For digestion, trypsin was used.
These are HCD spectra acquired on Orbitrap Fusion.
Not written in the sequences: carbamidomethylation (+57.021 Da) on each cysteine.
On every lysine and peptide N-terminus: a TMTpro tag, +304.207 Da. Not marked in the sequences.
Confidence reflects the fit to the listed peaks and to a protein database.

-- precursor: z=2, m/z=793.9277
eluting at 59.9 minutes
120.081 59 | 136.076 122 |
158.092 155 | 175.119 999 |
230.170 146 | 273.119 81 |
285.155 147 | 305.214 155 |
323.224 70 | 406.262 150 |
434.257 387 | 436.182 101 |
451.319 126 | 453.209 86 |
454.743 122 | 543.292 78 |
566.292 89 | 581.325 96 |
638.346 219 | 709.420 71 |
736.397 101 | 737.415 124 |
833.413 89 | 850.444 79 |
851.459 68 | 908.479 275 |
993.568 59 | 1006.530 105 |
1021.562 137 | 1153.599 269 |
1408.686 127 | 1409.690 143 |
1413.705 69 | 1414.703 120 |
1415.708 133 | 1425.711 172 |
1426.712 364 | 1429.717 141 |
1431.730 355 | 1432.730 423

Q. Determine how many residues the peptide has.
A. The peptide has 11 residues.

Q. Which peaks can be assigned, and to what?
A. y1+ +R = 175.119 | y3+ +YD = 453.209 | y4+ +I = 566.292 | y6+ +GL = 736.397 | y7+ +N = 850.444 | y9+ +GV = 1006.530 | y10+ +F = 1153.599 | b1+ +E = 434.257 | b2+ +F = 581.325 | b3+ +G = 638.346 | b4+ +V = 737.415 | b5+ +N = 851.459 | b6+ +G = 908.479 | b7+ +L = 1021.562 | y1-NH3+ = 158.092 | y2-NH3+ = 273.119 | y3-NH3+ = 436.182 | y7-NH3+ = 833.413 | a1+ = 406.262 | a4+ = 709.420 | a7+ = 993.568 | internal-NGL = 285.155 | F immonium = 120.081 | Y immonium = 136.076 | tag ion = 305.214

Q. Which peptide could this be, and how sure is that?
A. EFGVNGLIYDR
Conf.: very strong, 99%
Other possibilities: -